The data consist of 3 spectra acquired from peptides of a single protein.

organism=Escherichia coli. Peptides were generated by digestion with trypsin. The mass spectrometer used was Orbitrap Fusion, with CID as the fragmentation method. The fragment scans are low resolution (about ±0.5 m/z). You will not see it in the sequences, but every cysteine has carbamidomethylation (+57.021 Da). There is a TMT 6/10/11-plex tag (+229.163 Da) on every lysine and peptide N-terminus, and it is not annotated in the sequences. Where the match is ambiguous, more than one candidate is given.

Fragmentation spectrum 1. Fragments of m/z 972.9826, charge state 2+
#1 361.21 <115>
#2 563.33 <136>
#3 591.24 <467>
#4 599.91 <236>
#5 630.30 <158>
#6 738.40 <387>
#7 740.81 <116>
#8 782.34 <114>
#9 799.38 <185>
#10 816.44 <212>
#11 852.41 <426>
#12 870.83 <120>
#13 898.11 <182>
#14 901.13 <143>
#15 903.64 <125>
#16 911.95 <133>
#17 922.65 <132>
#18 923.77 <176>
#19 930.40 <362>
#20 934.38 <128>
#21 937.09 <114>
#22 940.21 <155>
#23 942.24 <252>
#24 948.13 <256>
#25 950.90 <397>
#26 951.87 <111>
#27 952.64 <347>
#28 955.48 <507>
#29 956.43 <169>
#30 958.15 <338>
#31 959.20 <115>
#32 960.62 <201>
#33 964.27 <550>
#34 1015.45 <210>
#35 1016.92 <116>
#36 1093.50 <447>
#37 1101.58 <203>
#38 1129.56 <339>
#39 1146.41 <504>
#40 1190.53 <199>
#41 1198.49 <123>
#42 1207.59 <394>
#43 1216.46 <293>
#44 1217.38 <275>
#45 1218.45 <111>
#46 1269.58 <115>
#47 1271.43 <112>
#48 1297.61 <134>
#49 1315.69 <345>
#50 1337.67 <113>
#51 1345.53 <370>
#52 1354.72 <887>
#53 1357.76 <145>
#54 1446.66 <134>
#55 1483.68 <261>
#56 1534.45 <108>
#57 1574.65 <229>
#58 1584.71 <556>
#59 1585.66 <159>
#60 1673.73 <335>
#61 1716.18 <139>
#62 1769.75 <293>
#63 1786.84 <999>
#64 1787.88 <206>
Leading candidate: MTEFNYNSVMQVPR
Confidence: 99%
Matched peaks: 630.30 y5, 816.44 y7, 930.40 y8, 1093.50 y9, 1207.59 y10, 1354.72 y11, 1483.68 y12, 1584.71 y13, 361.21 b1, 591.24 b3, 738.40 b4, 852.41 b5, 1015.45 b6, 1129.56 b7, 1216.46 b8, 1315.69 b9, 1446.66 b10, 1574.65 b11, 1673.73 b12, 799.38 y7-NH3, 1190.53 y10-NH3, 1337.67 y11-NH3, 1198.49 b8-H2O, 1297.61 b9-H2O, 563.33 a3, 964.27 precursor-H2O++, 1217.38 b8 iso1, 1585.66 y13 iso1

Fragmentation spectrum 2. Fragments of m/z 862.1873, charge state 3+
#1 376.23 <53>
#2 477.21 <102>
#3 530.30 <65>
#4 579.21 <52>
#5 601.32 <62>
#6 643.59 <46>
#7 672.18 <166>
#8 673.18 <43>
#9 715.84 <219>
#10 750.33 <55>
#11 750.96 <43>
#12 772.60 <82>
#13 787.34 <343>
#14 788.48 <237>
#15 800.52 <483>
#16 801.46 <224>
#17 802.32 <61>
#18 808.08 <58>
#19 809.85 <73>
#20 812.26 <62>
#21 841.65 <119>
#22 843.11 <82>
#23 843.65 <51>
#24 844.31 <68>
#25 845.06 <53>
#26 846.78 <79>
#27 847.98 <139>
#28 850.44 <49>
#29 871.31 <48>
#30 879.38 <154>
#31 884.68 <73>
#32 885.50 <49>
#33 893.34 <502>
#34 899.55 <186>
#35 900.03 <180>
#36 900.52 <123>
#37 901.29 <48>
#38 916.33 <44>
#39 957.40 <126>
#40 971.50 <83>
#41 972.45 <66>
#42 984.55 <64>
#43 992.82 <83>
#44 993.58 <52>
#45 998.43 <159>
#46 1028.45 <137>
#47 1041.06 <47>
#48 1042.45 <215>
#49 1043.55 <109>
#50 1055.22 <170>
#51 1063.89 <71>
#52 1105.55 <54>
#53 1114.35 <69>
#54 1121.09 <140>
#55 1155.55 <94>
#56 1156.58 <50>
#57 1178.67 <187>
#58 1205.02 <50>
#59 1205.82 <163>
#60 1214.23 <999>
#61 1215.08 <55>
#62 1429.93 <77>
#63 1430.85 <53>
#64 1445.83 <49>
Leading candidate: DNAAADLAAISGQKPLITK
Confidence: 99%
Matched peaks: 376.23 y1, 477.21 y2, 800.52 y5, 1429.93 y9, 715.84 y9++, 843.11 y12++, 899.55 y13++, 957.40 y14++, 992.82 y15++, 1028.45 y16++, 1121.09 y18++, 530.30 b3, 601.32 b4, 787.34 b6, 971.50 b8, 1042.45 b9, 1155.55 b10, 893.34 b14++, 998.43 b16++, 672.18 b5 or y8++, 801.46 y5 iso1, 1043.55 b9 iso1, 1156.58 b10 iso1, 1430.85 y9 iso1

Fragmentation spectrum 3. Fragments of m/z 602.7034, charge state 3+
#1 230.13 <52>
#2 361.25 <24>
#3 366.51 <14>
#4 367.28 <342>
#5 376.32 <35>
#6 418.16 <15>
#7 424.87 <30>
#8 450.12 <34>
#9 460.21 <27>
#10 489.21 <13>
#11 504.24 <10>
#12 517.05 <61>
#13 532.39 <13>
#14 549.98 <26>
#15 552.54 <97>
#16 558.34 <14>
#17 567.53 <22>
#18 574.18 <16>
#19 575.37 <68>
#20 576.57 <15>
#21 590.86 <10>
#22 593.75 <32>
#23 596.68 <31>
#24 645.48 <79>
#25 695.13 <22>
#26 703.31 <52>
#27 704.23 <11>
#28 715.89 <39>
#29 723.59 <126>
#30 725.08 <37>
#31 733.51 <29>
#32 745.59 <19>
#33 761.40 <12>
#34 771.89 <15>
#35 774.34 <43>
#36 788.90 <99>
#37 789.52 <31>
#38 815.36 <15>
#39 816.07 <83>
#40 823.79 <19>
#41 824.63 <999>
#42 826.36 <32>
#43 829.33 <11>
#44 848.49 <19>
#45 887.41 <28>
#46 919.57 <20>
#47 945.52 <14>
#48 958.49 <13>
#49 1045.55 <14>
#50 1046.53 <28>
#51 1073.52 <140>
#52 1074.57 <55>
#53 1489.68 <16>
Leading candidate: MGVGEAIADKK
Confidence: 99%
Matched peaks: 376.32 y1, 733.51 y2, 367.28 y2++, 848.49 y3, 919.57 y4, 460.21 y4++, 517.05 y5++, 552.54 y6++, 645.48 y8++, 695.13 y9++, 723.59 y10++, 361.25 b1, 418.16 b2, 703.31 b5, 774.34 b6, 887.41 b7, 958.49 b8, 1073.52 b9, 715.89 b10++, 596.68 precursor-H2O+++, 704.23 b5 iso1, 1074.57 b9 iso1

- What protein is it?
  Large ribosomal subunit protein uL5 (rplE, P62401).

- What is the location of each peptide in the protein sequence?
  MTEFNYNSVMQVPR (17-30), MGVGEAIADKK (38-48), DNAAADLAAISGQKPLITK (51-69).

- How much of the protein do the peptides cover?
  Sequence coverage: 44/179 residues, 25%.